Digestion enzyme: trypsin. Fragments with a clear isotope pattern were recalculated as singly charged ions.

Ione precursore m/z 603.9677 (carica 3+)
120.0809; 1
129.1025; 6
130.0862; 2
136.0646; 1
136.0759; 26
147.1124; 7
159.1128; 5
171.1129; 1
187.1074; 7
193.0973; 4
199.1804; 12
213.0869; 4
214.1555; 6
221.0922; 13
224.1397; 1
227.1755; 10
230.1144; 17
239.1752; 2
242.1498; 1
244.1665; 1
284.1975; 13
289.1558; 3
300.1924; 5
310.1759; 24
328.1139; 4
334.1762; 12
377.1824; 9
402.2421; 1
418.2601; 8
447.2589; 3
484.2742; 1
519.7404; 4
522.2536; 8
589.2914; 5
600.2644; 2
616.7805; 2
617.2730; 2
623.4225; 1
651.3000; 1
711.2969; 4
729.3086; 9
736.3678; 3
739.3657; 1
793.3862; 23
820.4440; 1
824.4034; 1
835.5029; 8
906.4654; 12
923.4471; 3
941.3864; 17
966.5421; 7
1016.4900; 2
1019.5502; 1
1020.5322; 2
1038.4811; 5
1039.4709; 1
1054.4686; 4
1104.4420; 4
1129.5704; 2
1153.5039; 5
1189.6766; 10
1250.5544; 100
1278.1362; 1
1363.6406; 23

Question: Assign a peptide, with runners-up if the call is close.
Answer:
1) YGLLLPDDGSKEPDYK (prob. 0.99)

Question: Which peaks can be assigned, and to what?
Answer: y11 at 1250.5544 | imm Y at 136.0759 | y2 at 310.1759 | y12 at 1363.6406 | int(GLL) at 284.1975 | b2 at 221.0922 | b3 at 334.1762 | int(LL-CO) at 199.1804 | int(LL) at 227.1755 | y4 at 522.2536 | y1 at 147.1124 | y1-H2O at 129.1025 | y9 at 1038.4811 | y10 at 1153.5039 | int(PD) at 213.0869 | y9++ at 519.7404 | int(PDD) at 328.1139 | a2 at 193.0973 | y8 at 923.4471 | b4 at 447.2589 | int(PDDGSK) at 600.2644 | y1-NH3 at 130.0862 | y11-NH3++ at 617.2730 | y11-H2O++ at 616.7805 | y5 at 651.3000 | int(GL) at 171.1129